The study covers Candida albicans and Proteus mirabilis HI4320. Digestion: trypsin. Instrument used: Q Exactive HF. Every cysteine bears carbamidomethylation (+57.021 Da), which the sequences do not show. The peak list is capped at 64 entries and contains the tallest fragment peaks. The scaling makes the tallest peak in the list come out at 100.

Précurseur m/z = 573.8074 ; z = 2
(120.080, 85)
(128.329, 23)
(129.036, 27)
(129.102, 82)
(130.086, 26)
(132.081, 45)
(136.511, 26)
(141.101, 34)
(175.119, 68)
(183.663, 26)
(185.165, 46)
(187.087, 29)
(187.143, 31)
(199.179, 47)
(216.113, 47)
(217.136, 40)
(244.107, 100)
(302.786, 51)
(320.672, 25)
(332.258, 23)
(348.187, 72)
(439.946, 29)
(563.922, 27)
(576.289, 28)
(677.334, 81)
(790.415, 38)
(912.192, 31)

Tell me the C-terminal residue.
That is arginine (R).

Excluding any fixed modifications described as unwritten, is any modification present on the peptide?
No modifications to list.

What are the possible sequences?
GWIITGCAIR (prob. 99%)

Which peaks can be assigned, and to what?
b2 = 244.107 | y6 = 677.334 | y1 = 175.119 | a2 = 216.113 | y7 = 790.415 | y5 = 576.289

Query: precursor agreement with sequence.
With a calculated m/z of 573.8081, the error comes to -1.1 ppm.

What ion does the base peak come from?
m/z 244.107, ion b2, the first 2 residues (GW), charge 1+.

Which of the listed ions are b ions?
b2.